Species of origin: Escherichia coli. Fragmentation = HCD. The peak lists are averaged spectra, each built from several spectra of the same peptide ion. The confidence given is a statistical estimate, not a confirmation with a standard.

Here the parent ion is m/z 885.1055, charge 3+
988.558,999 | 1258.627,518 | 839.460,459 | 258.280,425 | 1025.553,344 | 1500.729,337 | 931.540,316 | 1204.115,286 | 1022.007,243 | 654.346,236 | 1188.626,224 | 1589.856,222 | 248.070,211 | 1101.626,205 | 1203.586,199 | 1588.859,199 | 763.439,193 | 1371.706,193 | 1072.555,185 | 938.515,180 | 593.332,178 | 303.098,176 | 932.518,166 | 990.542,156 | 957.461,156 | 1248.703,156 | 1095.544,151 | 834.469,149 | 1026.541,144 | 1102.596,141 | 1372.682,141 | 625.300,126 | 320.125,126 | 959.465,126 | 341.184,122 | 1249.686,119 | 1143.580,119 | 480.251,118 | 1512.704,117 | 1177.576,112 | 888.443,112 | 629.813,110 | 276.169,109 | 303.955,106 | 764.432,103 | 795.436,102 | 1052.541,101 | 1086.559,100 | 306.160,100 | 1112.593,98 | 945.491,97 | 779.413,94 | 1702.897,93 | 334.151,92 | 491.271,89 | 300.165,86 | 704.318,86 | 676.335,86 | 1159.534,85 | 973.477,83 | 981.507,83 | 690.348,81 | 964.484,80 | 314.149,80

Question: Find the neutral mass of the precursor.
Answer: The expression (m/z − 1.00728) × 3 evaluates to 2652.295 Da.

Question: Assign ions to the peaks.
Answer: 480.25 [y4], 593.33 [y5 +L], 763.44 [y7 +GL], 834.47 [y8 +A], 931.54 [y9 +P], 988.56 [y10 +G], 1101.63 [y11 +I], 1248.70 [y12 +F], 1588.86 [y15 +PDK], 1702.90 [y16 +N], 1203.59 [y21²⁺], 248.07 [b2 +SC(+57.02)], 1102.60 [y19-H2O²⁺], 704.32 [int. PSFWW], 764.43 [y7 13C], 1249.69 [y12 13C], 1589.86 [y15 13C]

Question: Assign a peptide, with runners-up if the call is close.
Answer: SC(+57.02)PSFWWNPDKFIGPAGLLAAYR
Probability correct: 99%

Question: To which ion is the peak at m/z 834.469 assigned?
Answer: Ion: y8. m/z: 834.469. Corresponds to the last 8 residues (AGLLAAYR), charge 1+.

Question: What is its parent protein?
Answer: Succinate dehydrogenase iron-sulfur subunit (sdhB, P07014), residues 158 to 180.

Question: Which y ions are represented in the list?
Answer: y4, y5, y7, y8, y9, y10, y11, y12, y15, y16 and y21.

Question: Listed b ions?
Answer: b2.